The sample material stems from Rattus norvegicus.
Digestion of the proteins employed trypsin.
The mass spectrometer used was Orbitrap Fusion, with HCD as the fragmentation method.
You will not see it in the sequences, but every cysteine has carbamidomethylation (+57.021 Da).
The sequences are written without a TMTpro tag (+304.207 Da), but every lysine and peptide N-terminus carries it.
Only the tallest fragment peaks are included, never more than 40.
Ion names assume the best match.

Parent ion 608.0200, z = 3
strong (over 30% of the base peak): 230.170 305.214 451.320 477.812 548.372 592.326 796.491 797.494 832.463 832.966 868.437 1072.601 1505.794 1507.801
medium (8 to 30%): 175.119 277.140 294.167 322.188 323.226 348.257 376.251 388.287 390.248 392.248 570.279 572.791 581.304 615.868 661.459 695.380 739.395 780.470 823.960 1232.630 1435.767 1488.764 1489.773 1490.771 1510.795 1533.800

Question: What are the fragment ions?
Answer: y1 (451.320); y2 (548.372); y3 (661.459); y5^2+ (477.812); y7^2+ (615.868); b1 (376.251); b3 (592.326); b4 (739.395); b5 (868.437); b7^2+ (581.304); b7-NH3^2+ (572.791); a1 (348.257); internal FEHR (570.279); whole tag (305.214)

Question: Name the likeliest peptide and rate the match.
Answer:
1. ATDFEHRIPK: very high